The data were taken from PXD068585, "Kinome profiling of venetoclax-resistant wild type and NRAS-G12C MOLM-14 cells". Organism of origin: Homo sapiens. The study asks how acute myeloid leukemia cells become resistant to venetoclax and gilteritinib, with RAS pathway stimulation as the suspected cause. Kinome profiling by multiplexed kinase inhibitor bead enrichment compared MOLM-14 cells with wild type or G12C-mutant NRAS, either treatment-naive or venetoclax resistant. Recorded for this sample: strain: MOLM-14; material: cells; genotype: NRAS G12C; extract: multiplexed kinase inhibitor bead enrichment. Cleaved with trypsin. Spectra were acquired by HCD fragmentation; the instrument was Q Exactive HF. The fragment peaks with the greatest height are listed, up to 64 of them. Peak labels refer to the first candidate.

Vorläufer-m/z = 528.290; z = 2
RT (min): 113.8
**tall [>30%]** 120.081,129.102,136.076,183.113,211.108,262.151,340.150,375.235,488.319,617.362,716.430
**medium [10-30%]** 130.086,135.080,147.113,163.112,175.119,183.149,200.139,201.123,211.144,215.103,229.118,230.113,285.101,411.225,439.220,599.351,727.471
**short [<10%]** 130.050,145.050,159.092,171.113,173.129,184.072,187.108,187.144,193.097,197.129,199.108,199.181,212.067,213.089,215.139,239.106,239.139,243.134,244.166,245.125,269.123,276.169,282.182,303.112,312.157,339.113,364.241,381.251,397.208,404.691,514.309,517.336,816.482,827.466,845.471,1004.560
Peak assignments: [(175.119, "y1 +R"), (262.151, "y2 +S"), (375.235, "y3 +L"), (488.319, "y4 +L"), (617.362, "y5 +E"), (716.430, "y6 +V"), (845.471, "y7 +E"), (211.108, "b2 +[-17.0265]-QV"), (340.150, "b3 +E"), (439.220, "b4 +V"), (245.125, "y2-NH3"), (599.351, "y5-H2O"), (827.466, "y7-H2O"), (193.097, "b2-H2O"), (183.113, "a2"), (312.157, "a3"), (411.225, "a4"), (173.129, "internal LS-CO"), (201.123, "internal LS"), (215.139, "internal EL-CO"), (229.118, "internal VE"), (243.134, "internal EL")]
Peptide matches:
- [-17.0265]-QVEVELLSR	confident
PTMs: cyclisation to pyroglutamate on the N-terminus
Monoisotopic mass: 1054.5659 Da
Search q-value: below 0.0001
Protein match: Ceramide synthase 2 (CERS2, Q96G23)
Location: 97-105
Measured neutral mass: 1054.565 Da
Stretches of unproven order: Q1-V2